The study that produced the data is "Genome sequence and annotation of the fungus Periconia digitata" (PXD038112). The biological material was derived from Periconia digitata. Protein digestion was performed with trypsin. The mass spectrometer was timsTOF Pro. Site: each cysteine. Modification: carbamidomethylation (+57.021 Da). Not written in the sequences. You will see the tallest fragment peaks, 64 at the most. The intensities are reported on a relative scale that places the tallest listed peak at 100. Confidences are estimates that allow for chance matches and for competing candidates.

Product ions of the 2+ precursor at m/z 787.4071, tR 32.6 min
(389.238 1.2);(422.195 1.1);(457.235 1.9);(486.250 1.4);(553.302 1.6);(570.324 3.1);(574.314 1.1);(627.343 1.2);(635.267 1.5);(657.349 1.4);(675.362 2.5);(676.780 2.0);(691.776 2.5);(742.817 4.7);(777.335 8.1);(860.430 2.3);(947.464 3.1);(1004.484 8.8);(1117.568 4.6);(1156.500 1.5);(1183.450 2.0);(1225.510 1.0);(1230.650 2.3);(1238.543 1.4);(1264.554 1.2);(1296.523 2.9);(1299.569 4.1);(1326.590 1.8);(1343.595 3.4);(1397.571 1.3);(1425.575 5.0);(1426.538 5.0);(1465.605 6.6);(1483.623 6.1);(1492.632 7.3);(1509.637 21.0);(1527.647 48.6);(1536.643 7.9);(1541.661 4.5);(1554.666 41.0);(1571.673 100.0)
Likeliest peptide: GQSALLGSGDLEDALK
Confidence: high, 90%
Elemental formula: C66H112N18O26
Theoretical neutral mass: 1572.7995 Da
Precursor mass error: +0.1 ppm
Share of listed intensity explained: 8%
Bond coverage: 5 of 15
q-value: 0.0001
Source protein: Poly [ADP-ribose] polymerase (PDIGIT_LOCUS2856, A0A9W4U4P9)
Species: Periconia digitata
Ion assignments: 457.235 is b5, 570.324 is b6, 627.343 is b7, 860.430 is y8, 947.464 is y9, 1004.484 is y10, 1117.568 is y11, 1230.650 is y12